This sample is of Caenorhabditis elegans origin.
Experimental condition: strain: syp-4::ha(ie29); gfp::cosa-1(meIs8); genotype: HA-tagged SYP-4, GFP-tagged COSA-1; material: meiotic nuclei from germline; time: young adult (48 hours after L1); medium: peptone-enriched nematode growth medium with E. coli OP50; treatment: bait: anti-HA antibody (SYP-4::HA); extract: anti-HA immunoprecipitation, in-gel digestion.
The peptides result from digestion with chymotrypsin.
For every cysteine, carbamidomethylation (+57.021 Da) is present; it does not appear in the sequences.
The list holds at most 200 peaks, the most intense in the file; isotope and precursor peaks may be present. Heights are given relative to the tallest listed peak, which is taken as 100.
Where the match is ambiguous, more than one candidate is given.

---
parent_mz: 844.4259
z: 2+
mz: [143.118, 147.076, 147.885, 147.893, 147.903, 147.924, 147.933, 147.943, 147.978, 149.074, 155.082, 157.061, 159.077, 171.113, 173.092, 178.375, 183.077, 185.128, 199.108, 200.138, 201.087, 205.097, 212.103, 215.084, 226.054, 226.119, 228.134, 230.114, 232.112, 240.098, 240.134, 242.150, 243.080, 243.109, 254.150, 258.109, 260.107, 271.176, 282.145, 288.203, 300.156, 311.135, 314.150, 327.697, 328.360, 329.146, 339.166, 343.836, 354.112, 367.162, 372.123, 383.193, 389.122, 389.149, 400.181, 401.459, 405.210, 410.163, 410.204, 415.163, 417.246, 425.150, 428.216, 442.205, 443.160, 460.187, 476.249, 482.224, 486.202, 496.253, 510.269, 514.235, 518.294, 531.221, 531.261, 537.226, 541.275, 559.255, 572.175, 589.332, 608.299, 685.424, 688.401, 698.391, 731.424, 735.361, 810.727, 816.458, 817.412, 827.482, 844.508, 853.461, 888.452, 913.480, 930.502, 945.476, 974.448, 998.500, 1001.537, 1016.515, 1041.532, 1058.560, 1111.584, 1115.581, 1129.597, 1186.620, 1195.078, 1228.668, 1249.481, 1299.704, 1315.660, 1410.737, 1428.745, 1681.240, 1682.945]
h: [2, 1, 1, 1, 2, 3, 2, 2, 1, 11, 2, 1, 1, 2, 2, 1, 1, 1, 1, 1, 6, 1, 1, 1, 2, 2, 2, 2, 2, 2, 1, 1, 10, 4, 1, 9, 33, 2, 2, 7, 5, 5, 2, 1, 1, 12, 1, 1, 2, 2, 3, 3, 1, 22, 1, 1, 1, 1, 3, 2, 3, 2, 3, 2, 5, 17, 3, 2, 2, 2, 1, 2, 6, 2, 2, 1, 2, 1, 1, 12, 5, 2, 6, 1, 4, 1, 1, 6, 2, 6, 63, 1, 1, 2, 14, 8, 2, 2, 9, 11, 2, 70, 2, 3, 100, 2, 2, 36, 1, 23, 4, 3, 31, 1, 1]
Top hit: MQEAVAGANQVATERL
How sure: 99%
Mods: none
Elemental formula: C69H118N22O25S
Explained intensity: 70%
Bonds covered: 13 of 15
Protein match: ABC transmembrane type-1 domain-containing protein (haf-3, O17895)
Organism: Caenorhabditis elegans
Precursor neutral mass: 1686.837 Da
Specificity: one end was not made by the enzyme
Assigned peaks: int. AV-CO = 143.12, int. AT-H2O = 155.08, int. AV = 171.11, int. AT = 173.09, int. EA-H2O = 183.08, int. QV-CO = 200.14, int. EA = 201.09, int. QV = 228.13, int. QE-CO = 230.11, a2 = 232.11, int. QE-H2O = 240.10, int. AVA = 242.15, b2-NH3 = 243.08, int. NQ = 243.11, int. QE = 258.11, b2 = 260.11, y2-NH3 = 271.18, int. EAV-H2O = 282.15, y2 = 288.20, int. EAV = 300.16, int. QEA-H2O = 311.14, int. QEA = 329.15, b3-NH3 = 372.12, b3 = 389.15, y3 = 417.25, int. QEAV = 428.22, b4-NH3 = 443.16, b4 = 460.19, y4 = 518.29, a5 = 531.26, b5 = 559.26, y5 = 589.33, y6 = 688.40, y7 = 816.46, y8-NH3 = 913.48, y8 = 930.50, y9 = 1001.54, y10-NH3 = 1041.53, y10 = 1058.56, y11-H2O = 1111.58, y11 = 1129.60, y12 = 1228.67, y13 = 1299.70, y14-H2O = 1410.74, y14 = 1428.75